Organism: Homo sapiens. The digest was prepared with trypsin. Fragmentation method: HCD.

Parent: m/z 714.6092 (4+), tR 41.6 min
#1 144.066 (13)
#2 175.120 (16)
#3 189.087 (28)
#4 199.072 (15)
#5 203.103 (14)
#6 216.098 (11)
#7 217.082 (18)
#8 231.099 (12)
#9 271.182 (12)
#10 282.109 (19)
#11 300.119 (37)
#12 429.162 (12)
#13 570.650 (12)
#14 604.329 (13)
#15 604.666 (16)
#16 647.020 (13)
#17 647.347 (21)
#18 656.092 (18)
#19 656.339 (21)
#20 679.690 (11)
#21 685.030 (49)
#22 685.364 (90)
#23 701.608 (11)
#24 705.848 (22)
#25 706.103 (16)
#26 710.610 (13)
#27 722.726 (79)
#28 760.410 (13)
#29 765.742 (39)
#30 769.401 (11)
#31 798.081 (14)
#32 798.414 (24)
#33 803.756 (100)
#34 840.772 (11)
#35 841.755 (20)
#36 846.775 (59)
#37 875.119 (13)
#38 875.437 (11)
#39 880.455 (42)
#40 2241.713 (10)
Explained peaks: 803.756 y20^3, 685.364 y17^3+i, 722.726 y18^3, 846.775 y21^3, 685.030 y17^3, 880.455 y22^3, 765.742 y19^3, 300.119 b3-H2O, 189.087 a2, 217.082 b2, 175.120 y1, 604.666 y15^3+i, 199.072 b2-H2O, 203.103 int. TT, 647.020 y16^3, 604.329 y15^3, 271.182 y4^2, 429.162 b4-H2O, 570.650 y14^3, 231.099 int. TE
Hits:
1) DTTENELNQTSLQREISPEEPLRR, 0.90
Mass error: +0.7 ppm | Explained intensity: 69% | Protein: Baculoviral IAP repeat-containing protein 8 (BIRC8, Q96P09) | Protein positions: 159-182 | Species: Homo sapiens